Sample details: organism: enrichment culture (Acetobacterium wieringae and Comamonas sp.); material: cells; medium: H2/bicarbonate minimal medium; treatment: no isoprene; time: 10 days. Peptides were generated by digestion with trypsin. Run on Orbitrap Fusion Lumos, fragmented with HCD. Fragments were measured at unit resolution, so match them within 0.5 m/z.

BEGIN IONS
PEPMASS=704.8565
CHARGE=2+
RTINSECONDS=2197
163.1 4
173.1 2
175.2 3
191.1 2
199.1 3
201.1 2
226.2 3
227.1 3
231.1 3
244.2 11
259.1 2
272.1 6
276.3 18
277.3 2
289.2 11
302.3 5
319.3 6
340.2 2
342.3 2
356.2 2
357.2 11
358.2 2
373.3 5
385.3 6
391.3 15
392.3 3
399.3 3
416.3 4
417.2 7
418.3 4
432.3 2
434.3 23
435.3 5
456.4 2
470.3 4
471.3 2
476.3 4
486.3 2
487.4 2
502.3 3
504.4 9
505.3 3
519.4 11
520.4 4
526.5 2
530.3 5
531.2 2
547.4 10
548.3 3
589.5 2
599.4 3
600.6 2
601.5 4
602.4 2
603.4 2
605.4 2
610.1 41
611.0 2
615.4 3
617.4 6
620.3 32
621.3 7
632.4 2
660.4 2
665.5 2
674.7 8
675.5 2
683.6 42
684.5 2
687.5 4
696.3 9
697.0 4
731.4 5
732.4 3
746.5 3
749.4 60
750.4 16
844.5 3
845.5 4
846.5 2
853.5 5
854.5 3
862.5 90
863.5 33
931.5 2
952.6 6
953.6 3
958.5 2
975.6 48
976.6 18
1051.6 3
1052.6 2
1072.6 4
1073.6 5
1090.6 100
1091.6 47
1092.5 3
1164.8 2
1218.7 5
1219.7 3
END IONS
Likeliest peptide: [Carbamyl]-FKDILETTENR
Confidence in the match: very likely
Other possibilities: none
Molecular formula: C60H97N17O22
Calculated monoisotopic mass: 1407.6994 Da
Mass error: -0.7 ppm
Bond coverage: 9 of 10
Observed mass: 1407.698 Da
Order taken from the database: none
Fragment annotation:
- a(1), 163.1
- y(1), 175.2
- y(2), 289.2
- b(2)-NH3, 302.3
- b(2), 319.3
- b(3)-H2O, 416.3
- b(3)-NH3, 417.2
- y(3), 418.3
- b(3), 434.3
- b(3) isotope, 435.3
- y(4)-NH3, 502.3
- y(4) or a(4), 519.4
- b(4)-NH3, 530.3
- b(4)-NH3 isotope, 531.2
- b(4), 547.4
- b(4) isotope, 548.3
- y(10)++, 610.1
- y(5), 620.3
- y(5) isotope, 621.3
- b(5), 660.4
- y(6)-H2O, 731.4
- y(6), 749.4
- y(6) isotope, 750.4
- y(7)-H2O, 844.5
- y(7)-NH3, 845.5
- y(7)-NH3 isotope, 846.5
- y(7), 862.5
- y(7) isotope, 863.5
- y(8), 975.6
- y(8) isotope, 976.6
- y(9)-H2O, 1072.6
- y(9)-NH3, 1073.6
- y(9), 1090.6
- y(9) isotope, 1091.6
- y(10), 1218.7
- y(10) isotope, 1219.7